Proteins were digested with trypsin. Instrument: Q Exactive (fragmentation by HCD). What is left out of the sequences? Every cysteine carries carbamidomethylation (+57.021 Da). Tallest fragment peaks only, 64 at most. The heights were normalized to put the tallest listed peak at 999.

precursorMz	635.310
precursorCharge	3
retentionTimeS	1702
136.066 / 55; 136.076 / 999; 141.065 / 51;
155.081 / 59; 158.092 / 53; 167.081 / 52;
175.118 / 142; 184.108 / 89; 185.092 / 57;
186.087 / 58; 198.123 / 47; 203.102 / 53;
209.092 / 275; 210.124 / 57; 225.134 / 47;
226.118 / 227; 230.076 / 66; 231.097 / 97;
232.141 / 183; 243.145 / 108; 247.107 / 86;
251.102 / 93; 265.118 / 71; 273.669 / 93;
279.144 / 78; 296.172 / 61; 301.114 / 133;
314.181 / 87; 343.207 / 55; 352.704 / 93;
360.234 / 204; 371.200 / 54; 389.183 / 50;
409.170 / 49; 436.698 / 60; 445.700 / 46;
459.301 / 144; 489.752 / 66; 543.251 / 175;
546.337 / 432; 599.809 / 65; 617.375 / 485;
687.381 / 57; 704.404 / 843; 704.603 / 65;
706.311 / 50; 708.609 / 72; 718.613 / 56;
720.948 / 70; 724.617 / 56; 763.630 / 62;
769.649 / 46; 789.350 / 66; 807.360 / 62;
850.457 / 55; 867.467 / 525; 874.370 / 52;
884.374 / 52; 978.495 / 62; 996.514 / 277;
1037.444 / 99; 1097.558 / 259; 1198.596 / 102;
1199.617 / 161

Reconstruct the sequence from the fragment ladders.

Neutral precursor mass: 1902.908 Da, from m/z 635.310 at charge 3+.

With water plus a proton (19.018) as the starting point, the y ladder from the C-terminus reads:
y1 175.118: +156.100 = R
y2 232.141: +57.023 = G
y3 360.234: +128.093 = K
y4 459.301: +99.067 = V
y5 546.337: +87.036 = S
y6 617.375: +71.038 = A
y7 704.404: +87.029 = S
y8 867.467: +163.063 = Y
y9 996.514: +129.047 = E
y10 1097.558: +101.044 = T
y11 1198.596: +101.038 = T
From the final y ion to the whole peptide (MH+): 705.32 = an open gap

The b series is read from the N-terminus and starts from a proton (1.007):
b2 243.145: +242.138 = maybe E + L/I, or K + N; order not shown
b3 314.181: +71.036 = A
b5 543.251: +229.070 = maybe D + N; order not shown
b6 706.311: +163.060 = Y
b7 807.360: +101.049 = T
b9 1037.444: +230.084 = maybe E + T; order not shown

Partial sequence: {242.138}A{229.070}YTTEYSASVKGR.

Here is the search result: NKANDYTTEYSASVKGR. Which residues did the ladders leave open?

242.138: NK, 242.138 by calculation
229.070: ND, 229.070 by calculation
Calculated mass 1902.907 Da; observed 1902.908 Da.

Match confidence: 99%
What each peak is: 136.076 Y immonium; 158.092 y1-NH3; 175.118 y1; 185.092 TT-H2O internal; 186.087 AN internal; 203.102 TT internal; 225.134 b2-H2O; 226.118 b2-NH3; 230.076 ND internal; 231.097 TE internal; 232.141 y2; 243.145 b2; 247.107 YT-H2O internal; 251.102 YS internal; 265.118 YT internal; 273.669 y5++; 296.172 b3-H2O; 301.114 AND internal; 314.181 b3; 343.207 y3-NH3; 352.704 y7++; 360.234 y3; 409.170 YSAS internal; 445.700 b8-H2O++; 459.301 y4; 489.752 y9-H2O++; 543.251 b5; 546.337 y5; 599.809 y11++; 617.375 y6; 687.381 y7-NH3; 704.404 y7; 706.311 b6; 789.350 b7-H2O; 807.360 b7; 850.457 y8-NH3; 867.467 y8; 978.495 y9-H2O; 996.514 y9; 1037.444 b9; 1097.558 y10; 1198.596 y11